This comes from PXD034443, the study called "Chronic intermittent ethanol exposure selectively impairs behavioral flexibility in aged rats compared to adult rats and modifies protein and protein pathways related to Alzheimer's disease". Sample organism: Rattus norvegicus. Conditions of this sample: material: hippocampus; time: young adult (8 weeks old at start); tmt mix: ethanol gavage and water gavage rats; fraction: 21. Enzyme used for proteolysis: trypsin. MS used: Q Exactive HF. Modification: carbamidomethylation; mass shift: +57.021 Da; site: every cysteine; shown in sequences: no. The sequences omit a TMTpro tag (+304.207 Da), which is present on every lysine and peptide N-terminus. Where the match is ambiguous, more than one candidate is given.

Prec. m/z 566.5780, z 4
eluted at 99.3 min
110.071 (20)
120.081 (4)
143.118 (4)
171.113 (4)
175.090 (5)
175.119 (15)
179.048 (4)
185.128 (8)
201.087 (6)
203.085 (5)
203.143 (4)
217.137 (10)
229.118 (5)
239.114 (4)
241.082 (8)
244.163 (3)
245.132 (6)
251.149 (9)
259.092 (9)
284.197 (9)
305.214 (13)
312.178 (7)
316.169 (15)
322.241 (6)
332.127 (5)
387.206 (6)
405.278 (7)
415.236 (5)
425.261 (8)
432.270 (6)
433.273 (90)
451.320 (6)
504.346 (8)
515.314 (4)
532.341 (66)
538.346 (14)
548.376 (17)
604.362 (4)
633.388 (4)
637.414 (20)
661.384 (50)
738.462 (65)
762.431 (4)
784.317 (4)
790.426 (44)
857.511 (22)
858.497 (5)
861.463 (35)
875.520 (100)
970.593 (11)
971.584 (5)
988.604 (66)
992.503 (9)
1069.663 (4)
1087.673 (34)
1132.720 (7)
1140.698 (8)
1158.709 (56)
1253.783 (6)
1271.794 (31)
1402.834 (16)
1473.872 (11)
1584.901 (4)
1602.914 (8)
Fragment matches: imm(H) 110.071, internal AV-CO 143.118, internal AV 171.113, internal AM-CO 175.090, y1 175.119, internal LA 185.128, internal EA 201.087, internal AM 203.085, internal ML-CO 217.137, internal VE 229.118, internal HT 239.114, internal EE-H2O 241.082, internal ML 245.132, internal LH 251.149, internal EE 259.092, internal LAV 284.197, whole tag 305.214, y2 312.178, internal AML 316.169, internal EAM 332.127, internal AMLA 387.206, a1 405.278, internal MLAV 415.236, y3 425.261, b1 433.273, a2 504.346, b2-NH3 515.314, b2 532.341, y4 538.346, a3 633.388, y5 637.414, b3 661.384, y6 738.462, a4 762.431, b4 790.426, y7-H2O 857.511, y7-NH3 858.497, b5 861.463, y7 875.520, y8-H2O 970.593, y8-NH3 971.584, y8 988.604, b6 992.503, y9-H2O 1069.663, y9 1087.673, y10-H2O 1140.698, y10 1158.709, y11-H2O 1253.783, y11 1271.794, y12 1402.834, y13 1473.872, y14-H2O 1584.901, y14 1602.914
Putative peptide: QVEEAMLAVLHTVLLHR
Reliability: 99%
Modifications: only the fixed ones | Theoretical neutral mass: 2262.2843 Da | Precursor mass error: -0.6 ppm | Matched intensity: 94% | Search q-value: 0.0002